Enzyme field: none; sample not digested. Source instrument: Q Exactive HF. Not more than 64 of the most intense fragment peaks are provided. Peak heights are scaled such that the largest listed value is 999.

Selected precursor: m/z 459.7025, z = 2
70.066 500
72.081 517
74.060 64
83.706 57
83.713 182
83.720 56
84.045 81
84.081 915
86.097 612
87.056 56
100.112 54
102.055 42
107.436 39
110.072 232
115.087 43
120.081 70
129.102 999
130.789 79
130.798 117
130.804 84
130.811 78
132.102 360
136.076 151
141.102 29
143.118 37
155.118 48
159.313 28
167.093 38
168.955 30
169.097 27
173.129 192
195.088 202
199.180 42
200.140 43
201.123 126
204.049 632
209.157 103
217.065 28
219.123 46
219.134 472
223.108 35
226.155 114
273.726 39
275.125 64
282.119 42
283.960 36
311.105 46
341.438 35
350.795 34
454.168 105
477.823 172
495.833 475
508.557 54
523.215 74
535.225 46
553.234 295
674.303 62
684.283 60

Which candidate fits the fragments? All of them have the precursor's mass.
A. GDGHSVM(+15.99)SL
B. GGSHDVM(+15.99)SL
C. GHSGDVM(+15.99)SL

C fits best.

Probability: 0.99
Interpreted peaks: y1 = 132.102, y2 = 219.134, b2 = 195.088, b3 = 282.119, b5 = 454.168, b6 = 553.234, y2-H2O = 201.123, b6-H2O = 535.225, a2 = 167.093, imm. V = 72.081, imm. L/I = 86.097, imm. H = 110.072